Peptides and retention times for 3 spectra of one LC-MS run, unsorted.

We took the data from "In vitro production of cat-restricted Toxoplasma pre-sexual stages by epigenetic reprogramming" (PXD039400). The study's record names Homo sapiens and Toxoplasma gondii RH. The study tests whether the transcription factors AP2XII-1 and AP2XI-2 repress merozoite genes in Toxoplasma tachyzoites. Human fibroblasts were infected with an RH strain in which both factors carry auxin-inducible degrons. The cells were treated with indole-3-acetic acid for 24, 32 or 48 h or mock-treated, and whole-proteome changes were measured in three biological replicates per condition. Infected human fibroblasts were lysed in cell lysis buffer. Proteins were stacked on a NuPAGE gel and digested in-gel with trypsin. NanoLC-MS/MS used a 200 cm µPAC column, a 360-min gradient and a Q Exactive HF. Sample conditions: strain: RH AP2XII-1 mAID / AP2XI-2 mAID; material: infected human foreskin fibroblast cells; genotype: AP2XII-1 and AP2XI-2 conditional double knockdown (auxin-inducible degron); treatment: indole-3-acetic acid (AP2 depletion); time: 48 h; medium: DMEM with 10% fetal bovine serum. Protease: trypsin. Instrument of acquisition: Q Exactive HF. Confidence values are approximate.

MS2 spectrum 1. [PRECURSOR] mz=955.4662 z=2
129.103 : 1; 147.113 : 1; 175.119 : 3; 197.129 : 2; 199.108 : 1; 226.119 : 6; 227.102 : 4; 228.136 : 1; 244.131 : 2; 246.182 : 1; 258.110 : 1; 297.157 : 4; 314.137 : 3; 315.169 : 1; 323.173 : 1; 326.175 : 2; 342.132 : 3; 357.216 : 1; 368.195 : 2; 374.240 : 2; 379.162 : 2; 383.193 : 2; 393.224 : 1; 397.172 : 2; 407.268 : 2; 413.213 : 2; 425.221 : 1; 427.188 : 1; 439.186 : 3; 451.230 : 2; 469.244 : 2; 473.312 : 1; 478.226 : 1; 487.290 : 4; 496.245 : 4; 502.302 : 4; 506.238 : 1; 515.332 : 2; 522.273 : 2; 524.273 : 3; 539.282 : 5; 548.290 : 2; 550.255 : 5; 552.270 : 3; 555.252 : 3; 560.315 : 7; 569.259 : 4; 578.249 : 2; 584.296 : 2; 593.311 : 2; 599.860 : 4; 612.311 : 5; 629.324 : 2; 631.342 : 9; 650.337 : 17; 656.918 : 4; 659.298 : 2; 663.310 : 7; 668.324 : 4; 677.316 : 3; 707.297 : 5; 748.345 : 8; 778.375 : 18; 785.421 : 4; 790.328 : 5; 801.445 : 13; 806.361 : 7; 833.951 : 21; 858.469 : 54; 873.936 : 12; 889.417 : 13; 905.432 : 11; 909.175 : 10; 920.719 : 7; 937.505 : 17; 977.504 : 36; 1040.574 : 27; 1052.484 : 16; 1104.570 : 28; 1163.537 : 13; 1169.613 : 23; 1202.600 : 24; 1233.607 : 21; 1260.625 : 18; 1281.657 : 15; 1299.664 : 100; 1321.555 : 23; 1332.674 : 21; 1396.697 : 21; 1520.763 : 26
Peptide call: VPESTYEM(+15.99)VGGLEQQVK
Probability: 99%
Ion assignments: {"147.113": "y1", "246.182": "y2", "374.240": "y3", "502.302": "y4", "631.342": "y5", "801.445": "y7", "858.469": "y8", "1104.570": "y10", "1233.607": "y11", "1396.697": "y12", "197.129": "b2", "326.175": "b3", "677.316": "b6", "806.361": "b7", "129.103": "y1-H2O", "357.216": "y3-NH3", "1040.574": "y10-CH4SO", "1169.613": "y11-CH4SO", "1332.674": "y12-CH4SO", "1520.763": "y14-CH4SO", "496.245": "b5-H2O", "659.298": "b6-H2O", "228.136": "int(GGL)", "314.137": "int(PES)", "578.249": "int(PESTY)"}
Likely interfering peptide: ATAAPAGAPPQPQDLEFTK (2+), giving b3 244.131, b4 315.169, y4 524.273, y10 1202.600, y11 1299.664
Elution time: 82.2 minutes

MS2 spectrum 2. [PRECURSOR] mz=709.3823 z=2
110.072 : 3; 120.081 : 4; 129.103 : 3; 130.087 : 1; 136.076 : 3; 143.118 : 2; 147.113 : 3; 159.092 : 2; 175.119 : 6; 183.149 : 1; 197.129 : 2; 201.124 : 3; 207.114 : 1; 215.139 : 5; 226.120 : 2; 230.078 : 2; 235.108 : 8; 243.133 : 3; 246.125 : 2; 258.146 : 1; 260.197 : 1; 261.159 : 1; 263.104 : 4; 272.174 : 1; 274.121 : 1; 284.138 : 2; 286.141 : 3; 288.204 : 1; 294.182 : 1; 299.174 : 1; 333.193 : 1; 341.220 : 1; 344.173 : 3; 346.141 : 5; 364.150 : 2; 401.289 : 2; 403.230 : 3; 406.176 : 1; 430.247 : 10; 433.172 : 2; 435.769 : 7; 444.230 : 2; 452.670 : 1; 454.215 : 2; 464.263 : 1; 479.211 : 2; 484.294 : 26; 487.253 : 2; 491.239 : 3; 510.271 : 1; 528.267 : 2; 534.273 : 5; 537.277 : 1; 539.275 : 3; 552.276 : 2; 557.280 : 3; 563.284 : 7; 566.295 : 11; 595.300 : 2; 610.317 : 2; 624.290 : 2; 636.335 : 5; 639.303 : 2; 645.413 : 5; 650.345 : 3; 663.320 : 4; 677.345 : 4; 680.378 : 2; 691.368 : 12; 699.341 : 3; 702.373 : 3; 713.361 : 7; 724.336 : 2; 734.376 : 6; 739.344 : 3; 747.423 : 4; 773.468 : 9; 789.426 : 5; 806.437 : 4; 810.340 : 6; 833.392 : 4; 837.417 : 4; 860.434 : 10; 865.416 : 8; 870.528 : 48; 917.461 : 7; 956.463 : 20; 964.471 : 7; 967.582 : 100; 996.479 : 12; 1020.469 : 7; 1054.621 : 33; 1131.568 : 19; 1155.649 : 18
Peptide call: DFTSPPQMIIIR
Probability: 99%
Ion assignments: {"175.119": "y1", "288.204": "y2", "401.289": "y3", "645.413": "y5", "773.468": "y6", "870.528": "y7", "435.769": "y7²⁺", "967.582": "y8", "484.294": "y8²⁺", "1054.621": "y9", "1155.649": "y10", "263.104": "b2", "364.150": "b3", "346.141": "b3-H2O", "433.172": "b4-H2O", "235.108": "a2", "226.120": "int(PQ)", "286.141": "int(TSP)", "454.215": "int(PPQM)", "680.378": "int(PPQMII)", "120.081": "immonium F"}
Elution time: 166.6 minutes

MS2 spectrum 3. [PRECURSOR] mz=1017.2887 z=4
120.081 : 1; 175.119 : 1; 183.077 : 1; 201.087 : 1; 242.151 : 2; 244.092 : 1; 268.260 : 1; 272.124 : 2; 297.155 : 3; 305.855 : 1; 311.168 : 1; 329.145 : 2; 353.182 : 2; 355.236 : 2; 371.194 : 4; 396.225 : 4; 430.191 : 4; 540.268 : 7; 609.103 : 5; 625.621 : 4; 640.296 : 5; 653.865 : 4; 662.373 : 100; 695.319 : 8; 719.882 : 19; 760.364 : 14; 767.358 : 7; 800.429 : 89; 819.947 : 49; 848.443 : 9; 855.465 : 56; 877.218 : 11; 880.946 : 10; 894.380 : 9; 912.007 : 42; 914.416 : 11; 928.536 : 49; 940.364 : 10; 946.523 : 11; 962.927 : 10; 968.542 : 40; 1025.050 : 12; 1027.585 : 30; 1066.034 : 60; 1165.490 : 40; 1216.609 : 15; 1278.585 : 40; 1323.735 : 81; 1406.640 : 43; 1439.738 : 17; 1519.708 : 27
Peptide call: (+42.01)-SAAGTPHPAM(+15.99)ADLQLQLEQLLLASLDPAQVKPASEQLR
Probability: 99%
Ion assignments: {"175.119": "y1", "800.429": "y7", "928.536": "y8", "1027.585": "y9", "1323.735": "y12", "662.373": "y12²⁺", "719.882": "y13²⁺", "819.947": "y15²⁺", "855.465": "y16²⁺", "912.007": "y17²⁺", "968.542": "y18²⁺", "201.087": "b2", "272.124": "b3", "329.145": "b4", "430.191": "b5", "1165.490": "b12", "1278.585": "b13", "1406.640": "b14", "1519.708": "b15", "760.364": "b15²⁺", "880.946": "b17²⁺", "1066.034": "b20²⁺", "653.865": "y12-NH3²⁺", "183.077": "b2-H2O", "695.319": "b14-NH3²⁺", "242.151": "int(LQ)", "297.155": "int(PAQ)", "353.182": "int(QLE-H2O)", "355.236": "int(LQL)", "371.194": "int(QLE)", "396.225": "int(PAQV)"}
Elution time: 370.1 minutes